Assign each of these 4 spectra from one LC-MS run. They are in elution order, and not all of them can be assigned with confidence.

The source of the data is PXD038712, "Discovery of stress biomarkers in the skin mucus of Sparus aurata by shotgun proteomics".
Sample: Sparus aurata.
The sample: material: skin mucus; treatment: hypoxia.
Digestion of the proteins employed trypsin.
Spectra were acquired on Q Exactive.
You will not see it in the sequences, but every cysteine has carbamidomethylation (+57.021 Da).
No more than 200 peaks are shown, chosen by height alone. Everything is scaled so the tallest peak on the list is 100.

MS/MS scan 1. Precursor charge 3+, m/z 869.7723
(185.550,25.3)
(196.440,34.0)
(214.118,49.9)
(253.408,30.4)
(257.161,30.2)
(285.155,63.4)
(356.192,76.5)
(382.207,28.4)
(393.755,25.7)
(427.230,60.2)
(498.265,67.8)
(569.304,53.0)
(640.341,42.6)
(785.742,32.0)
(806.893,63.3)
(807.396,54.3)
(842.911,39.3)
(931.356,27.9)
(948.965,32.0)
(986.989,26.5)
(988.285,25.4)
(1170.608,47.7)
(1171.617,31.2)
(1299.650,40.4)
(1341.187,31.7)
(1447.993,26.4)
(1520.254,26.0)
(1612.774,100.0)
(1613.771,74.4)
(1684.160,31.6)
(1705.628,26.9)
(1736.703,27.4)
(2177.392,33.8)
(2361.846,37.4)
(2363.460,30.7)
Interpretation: AAAAAAAAAAAAAAPSEEPEVN(deam)GSKPVSR, 70%
Marked peaks: 214.118 b3, 257.161 a4, 285.155 b4, 356.192 b5, 427.230 b6, 498.265 b7, 569.304 b8, 640.341 b9, 806.893 y15++, 807.396 y15++ M+1, 948.965 y19++, 1170.608 y11, 1171.617 y11 M+1, 1299.650 y12, 1612.774 y15, 1613.771 y15 M+1

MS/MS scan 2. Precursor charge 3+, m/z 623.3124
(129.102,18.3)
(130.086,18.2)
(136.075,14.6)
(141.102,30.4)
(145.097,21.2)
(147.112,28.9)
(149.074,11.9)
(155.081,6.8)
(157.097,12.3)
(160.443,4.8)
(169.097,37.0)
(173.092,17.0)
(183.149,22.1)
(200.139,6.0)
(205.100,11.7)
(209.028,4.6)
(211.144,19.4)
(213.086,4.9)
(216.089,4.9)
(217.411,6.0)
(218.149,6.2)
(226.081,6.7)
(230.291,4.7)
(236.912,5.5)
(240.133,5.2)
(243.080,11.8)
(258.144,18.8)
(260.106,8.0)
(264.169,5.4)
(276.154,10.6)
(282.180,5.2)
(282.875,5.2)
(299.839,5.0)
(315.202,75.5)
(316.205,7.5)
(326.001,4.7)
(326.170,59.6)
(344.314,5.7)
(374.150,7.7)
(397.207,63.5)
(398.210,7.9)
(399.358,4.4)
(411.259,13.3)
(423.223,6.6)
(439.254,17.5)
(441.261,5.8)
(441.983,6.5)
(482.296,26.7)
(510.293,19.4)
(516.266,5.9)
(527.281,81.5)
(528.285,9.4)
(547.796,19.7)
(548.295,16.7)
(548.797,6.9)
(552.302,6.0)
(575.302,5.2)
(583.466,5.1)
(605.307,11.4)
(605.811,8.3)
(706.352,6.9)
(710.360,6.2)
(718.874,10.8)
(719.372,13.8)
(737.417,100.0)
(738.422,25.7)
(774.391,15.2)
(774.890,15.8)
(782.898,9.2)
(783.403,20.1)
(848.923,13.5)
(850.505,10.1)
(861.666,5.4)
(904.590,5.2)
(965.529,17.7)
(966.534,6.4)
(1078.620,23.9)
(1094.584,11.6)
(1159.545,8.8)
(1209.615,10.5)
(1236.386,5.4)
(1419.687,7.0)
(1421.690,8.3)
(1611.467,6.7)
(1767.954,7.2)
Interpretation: ATMQNLN(deam)DRLASYLEK, 98%
Elemental formula: C79H130N22O28S; Precursor error: +0.4 ppm; Explained intensity: 26%; Bonds covered: 9 of 15; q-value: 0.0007; Order taken from the database: A1-T2, N5-L6, D8-L10, A11-S12, Y13-L14
Marked peaks: 129.102 y1-H2O, 130.086 y1-NH3, 136.075 Y immonium, 145.097 a2, 147.112 y1, 155.081 b2-H2O, 173.092 b2, 258.144 y2-H2O, 276.154 y2, 374.150 int. MQN, 547.796 y9++, 548.295 y9++ M+1, 548.797 y9++ M+2, 552.302 y4, 605.307 y10++, 605.811 y10++ M+1, 710.360 y6, 718.874 y12++, 719.372 y12++ M+1, 774.391 y13-NH3++, 774.890 y13-NH3++ M+1, 782.898 y13++, 1094.584 y9, 1209.615 y10, 1419.687 y12-NH3

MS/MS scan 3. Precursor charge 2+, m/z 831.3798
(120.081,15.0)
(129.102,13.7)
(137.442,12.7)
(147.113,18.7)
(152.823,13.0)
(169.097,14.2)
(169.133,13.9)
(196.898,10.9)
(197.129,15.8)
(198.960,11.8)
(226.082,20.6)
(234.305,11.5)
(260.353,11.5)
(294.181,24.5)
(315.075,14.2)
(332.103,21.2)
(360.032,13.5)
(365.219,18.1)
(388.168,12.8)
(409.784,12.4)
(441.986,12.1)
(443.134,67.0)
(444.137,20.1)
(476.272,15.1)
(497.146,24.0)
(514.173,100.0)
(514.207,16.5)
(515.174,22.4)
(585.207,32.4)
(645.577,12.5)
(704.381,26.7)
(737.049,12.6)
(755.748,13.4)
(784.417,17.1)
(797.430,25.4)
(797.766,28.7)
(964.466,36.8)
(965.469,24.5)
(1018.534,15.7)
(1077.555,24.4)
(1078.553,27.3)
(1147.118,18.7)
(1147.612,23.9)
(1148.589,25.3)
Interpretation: CGNQ(-nh3)AAIMELDDTLK, 55%; else CGN(-nh3)QAAIMELDDTLK, 20%
Marked peaks (top candidate): 129.102 y1-H2O, 147.113 y1, 226.082 int. NQ(-nh3), 315.075 b3-NH3, 332.103 b3, 443.134 b4, 444.137 b4 M+1, 476.272 y4, 497.146 b5-NH3, 514.173 b5, 515.174 b5 M+1, 585.207 b6, 704.381 y6, 964.466 y8, 965.469 y8 M+1, 1077.555 y9, 1078.553 y9 M+1, 1148.589 y10

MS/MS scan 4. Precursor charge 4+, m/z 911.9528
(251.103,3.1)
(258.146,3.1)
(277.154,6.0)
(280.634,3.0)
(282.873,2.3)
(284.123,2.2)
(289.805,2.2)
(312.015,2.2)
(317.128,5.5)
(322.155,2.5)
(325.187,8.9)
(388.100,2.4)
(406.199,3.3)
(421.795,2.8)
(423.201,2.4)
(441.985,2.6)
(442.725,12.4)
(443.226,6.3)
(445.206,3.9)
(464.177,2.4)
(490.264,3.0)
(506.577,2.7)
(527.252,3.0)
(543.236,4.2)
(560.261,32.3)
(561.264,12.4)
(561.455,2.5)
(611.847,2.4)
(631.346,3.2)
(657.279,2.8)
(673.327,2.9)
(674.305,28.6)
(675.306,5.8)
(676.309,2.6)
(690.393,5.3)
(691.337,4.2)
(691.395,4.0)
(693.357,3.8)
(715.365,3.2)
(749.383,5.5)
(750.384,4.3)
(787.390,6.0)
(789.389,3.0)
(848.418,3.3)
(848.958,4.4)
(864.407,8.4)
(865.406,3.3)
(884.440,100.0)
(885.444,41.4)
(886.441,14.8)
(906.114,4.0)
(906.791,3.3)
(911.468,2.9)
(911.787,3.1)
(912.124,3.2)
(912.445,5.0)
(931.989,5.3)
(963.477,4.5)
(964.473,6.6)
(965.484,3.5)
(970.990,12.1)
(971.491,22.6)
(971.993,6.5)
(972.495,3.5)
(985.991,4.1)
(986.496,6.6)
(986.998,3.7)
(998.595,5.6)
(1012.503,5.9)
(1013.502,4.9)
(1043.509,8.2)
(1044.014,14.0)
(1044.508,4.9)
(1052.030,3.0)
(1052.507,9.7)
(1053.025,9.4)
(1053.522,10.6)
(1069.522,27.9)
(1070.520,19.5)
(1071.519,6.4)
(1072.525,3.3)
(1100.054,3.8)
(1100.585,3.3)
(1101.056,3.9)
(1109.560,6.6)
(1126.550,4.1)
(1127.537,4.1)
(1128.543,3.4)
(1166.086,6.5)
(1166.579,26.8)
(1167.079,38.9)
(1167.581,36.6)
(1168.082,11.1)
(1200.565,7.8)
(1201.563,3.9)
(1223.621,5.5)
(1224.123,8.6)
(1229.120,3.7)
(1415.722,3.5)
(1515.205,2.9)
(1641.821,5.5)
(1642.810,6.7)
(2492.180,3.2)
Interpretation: VFN(deam)GSGKPIDRGPSVLAEDYLDIMGQPINPQCR, 35%
Marked peaks: 277.154 int. YL, 280.634 y4++, 317.128 int. MGQ, 325.187 int. PIN, 442.725 y7++, 443.226 y7++ M+1, 543.236 y4-NH3, 560.261 y4, 561.264 y4 M+1, 657.279 y5-NH3, 673.327 b7-H2O, 674.305 y5, 675.306 y5 M+1, 676.309 y5 M+2, 691.337 b7, 787.390 y6, 848.958 b17++, 884.440 y7, 885.444 y7 M+1, 886.441 y7 M+2, 970.990 b19++, 971.491 b19++ M+1, 971.993 b19++ M+2, 972.495 b19++ M+3, 1012.503 y8, 1013.502 y8 M+1, 1043.509 b20-H2O++, 1044.014 b20-NH3++, 1044.508 b20-NH3++ M+1, 1069.522 y9, 1070.520 y9 M+1, 1071.519 y9 M+2, 1072.525 y9 M+3, 1100.054 b21-H2O++, 1166.579 b22++, 1167.079 b22++ M+1, 1167.581 b22++ M+2, 1168.082 b22++ M+3, 1200.565 y10, 1201.563 y10 M+1